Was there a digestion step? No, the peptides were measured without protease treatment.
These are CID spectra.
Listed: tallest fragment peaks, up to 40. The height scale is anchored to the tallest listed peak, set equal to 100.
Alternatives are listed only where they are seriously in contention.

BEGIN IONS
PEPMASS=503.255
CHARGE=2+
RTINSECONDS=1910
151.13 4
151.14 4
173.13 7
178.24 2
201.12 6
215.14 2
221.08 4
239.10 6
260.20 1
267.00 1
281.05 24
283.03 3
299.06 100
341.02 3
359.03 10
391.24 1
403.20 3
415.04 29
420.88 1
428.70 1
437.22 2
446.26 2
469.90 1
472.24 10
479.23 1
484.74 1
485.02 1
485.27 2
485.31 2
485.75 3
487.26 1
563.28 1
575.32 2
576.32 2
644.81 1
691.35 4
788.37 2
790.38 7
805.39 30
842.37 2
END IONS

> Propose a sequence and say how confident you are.
SLNDANMLK, very high

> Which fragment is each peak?
260.20 y2, 391.24 y3, 576.32 y5, 691.35 y6, 805.39 y7, 403.20 y7 2+, 201.12 b2, 842.37 b8-NH3, 173.13 a2

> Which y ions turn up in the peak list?
y2, y3, y5, y6 and y7.

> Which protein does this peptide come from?
Unconventional myosin-Vc (MYO5C, Q9NQX4), residues 1409 to 1417.

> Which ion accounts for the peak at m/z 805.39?
The ion observed at m/z 805.39 is y7. It represents the last 7 residues (NDANMLK), charge 1+.

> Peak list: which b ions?
b2.